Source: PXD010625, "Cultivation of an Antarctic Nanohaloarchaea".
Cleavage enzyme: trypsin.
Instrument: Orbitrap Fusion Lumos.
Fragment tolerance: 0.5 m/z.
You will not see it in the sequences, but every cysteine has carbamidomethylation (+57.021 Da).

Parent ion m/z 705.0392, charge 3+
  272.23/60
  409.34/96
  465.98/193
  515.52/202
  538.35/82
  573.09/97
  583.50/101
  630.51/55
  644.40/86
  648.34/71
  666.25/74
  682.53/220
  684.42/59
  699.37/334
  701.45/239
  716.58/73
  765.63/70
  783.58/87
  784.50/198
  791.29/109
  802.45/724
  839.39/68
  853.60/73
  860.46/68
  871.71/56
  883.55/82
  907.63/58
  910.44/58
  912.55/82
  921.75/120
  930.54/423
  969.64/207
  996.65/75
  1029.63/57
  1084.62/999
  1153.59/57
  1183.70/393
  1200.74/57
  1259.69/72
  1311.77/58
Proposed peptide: VRDVLVTADDVKTYEHPR
Chance of being right: 99%
Modifications: none
Molecular formula: C92H149N27O30
Calculated monoisotopic mass: 2112.0964 Da
Error: -0.3 ppm
Observed mass: 2112.096 Da
Assigned peaks: y2 = 272.23 | y3 = 409.34 | y7²⁺ or b13-H2O³⁺ = 465.98 | y8²⁺ = 515.52 | y4 = 538.35 | y9²⁺ = 573.09 | b5 or b11-H2O²⁺ = 583.50 | y10²⁺ = 630.51 | b6 = 682.53 | y5-NH3 = 684.42 | precursor-H2O³⁺ = 699.37 | y5 = 701.45 | y12²⁺ = 716.58 | b7-H2O = 765.63 | b7 = 783.58 | y6-H2O = 784.50 | y6 = 802.45 | y7-H2O or b16-H2O²⁺ = 912.55 | b16²⁺ = 921.75 | y7 = 930.54 | b9 = 969.64 | y8 = 1029.63 | b10 = 1084.62 | b11 = 1183.70 | y10 = 1259.69 | b12 = 1311.77